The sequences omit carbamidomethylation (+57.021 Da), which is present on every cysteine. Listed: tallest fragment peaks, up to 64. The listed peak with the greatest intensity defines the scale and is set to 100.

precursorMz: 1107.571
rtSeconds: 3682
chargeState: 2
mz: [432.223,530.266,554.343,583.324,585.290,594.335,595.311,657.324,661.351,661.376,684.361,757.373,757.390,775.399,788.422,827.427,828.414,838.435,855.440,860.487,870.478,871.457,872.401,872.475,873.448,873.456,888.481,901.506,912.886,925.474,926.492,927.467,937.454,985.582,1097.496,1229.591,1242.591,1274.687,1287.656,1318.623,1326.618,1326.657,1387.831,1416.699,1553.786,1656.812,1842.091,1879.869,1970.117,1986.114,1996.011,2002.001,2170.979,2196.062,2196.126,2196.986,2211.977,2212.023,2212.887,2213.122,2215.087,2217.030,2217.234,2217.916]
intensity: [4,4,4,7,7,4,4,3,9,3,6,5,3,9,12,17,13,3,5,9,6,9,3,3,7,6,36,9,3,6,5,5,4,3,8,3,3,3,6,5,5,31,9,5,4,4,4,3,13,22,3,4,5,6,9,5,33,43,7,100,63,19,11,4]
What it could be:
  TGLFEINLPPMQPGSSIMPGK [90%]
Explained intensity: 21%
Bonds covered: 6 of 20
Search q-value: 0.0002
From protein: Aspartate ammonia-lyase (aspA, A0A3M7L7V0)
Taxon: Chryseobacterium nematophagum
Precursor neutral mass: 2213.127 Da
Stretches of unproven order: T1-I6, P10-Q12, P13-I17, M18-K21
Assignments:
432.223  y4
530.266  b5-H2O
661.351  b6
757.390  b7-H2O
775.399  b7
855.440  y9-H2O
860.487  a8
870.478  b8-H2O
871.457  b8-NH3
873.448  y9
888.481  b8
1229.591  y12
1326.657  y13
1553.786  y15

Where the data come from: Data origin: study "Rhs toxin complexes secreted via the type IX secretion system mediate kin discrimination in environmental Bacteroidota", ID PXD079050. Biological source: Chryseobacterium nematophagum. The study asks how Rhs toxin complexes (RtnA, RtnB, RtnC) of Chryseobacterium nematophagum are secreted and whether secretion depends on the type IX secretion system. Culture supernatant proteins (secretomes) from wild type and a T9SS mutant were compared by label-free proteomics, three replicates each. The sample: material: culture supernatant (secreted proteins); time: overnight culture; extract: TCA precipitation. The protein sample was treated with trypsin for digestion. The instrument was timsTOF HT.